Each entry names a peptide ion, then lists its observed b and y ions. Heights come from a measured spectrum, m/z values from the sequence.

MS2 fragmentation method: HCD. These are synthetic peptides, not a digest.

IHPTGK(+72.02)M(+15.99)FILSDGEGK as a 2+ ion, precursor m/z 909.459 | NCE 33
<pre>
147.1128 6 = y1
204.1343 25 = y2
251.1503 100 = b2
333.1768 2 = y3
390.1983 23 = y4
505.2253 10 = y5
592.2573 23 = y6
705.3414 26 = y7
735.8609 1 = y13++
784.3873 23 = y14++
818.4254 9 = y8
852.9167 2 = y15++
853.4236 8 = b7
965.4938 13 = y9
1000.4921 4 = b8
1112.5293 7 = y10
1113.5762 6 = b9
1226.6602 2 = b10
1312.6454 2 = y11
1369.6667 6 = y12
1470.7145 3 = y13
1485.7406 5 = b13
1567.7672 27 = y14
</pre>

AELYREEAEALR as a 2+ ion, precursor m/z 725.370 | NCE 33
<pre>
175.1190 83 = y1
201.0870 43 = b2
288.2030 9 = y2
314.1711 24 = b3
359.2401 48 = y3
487.2567 6 = y8++
488.2827 7 = y4
546.2538 10 = b9++
559.3198 28 = y5
568.7884 9 = y9++
625.3304 100 = y10++
633.3355 13 = b5
688.3624 21 = y6
689.8517 3 = y11++
762.3781 7 = b6
817.4050 43 = y7
891.4207 20 = b7
962.4578 23 = b8
1091.5004 63 = b9
1162.5375 57 = b10
1275.6216 38 = b11
</pre>

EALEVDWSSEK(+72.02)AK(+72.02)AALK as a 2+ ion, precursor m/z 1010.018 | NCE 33
<pre>
147.1128 32 = y1
201.0870 100 = b2
260.1969 26 = y2
314.1711 58 = b3
331.2340 37 = y3
402.2711 59 = y4
443.2137 57 = b4
542.2820 9 = b5
602.3872 52 = y5
673.4243 58 = y6
873.5404 35 = y7
1002.5830 17 = y8
1089.6150 76 = y9
1176.6471 90 = y10
1362.7263 52 = y11
1477.7533 83 = y12
1576.8217 26 = y13
1705.8643 7 = y14
</pre>

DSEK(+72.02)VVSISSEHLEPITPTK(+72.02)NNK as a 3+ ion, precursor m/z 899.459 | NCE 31
<pre>
147.1128 25 = y1
203.0663 16 = b2
261.1557 12 = y2
288.1610 3 = y4++
332.1089 13 = b3
375.1987 19 = y3
387.2112 15 = y6++
494.2771 1 = y8++
532.2249 86 = b4
542.8035 3 = y9++
575.3148 15 = y4
631.2933 39 = b5
685.8253 7 = b12++
730.3618 10 = b6
732.3963 29 = y12++
742.3674 1 = b13++
773.4152 79 = y6
796.9175 4 = y13++
817.3938 5 = b7
840.4336 13 = y14++
855.4150 4 = b15++
874.4629 48 = y7
883.9496 24 = y15++
930.4778 1 = b8
940.4916 9 = y16++
962.4810 2 = b17++
984.0076 45 = y17++
987.5469 7 = y8
1033.5419 65 = y18++
1083.0760 39 = y19++
1084.5997 100 = y9
1183.1342 13 = y20++
1213.6423 20 = y10
1247.6554 6 = y21++
1326.7263 21 = y11
1370.6434 1 = b12
1463.7853 1 = y12
1592.8279 3 = y13
1612.7700 2 = b14
1766.8920 3 = y15
</pre>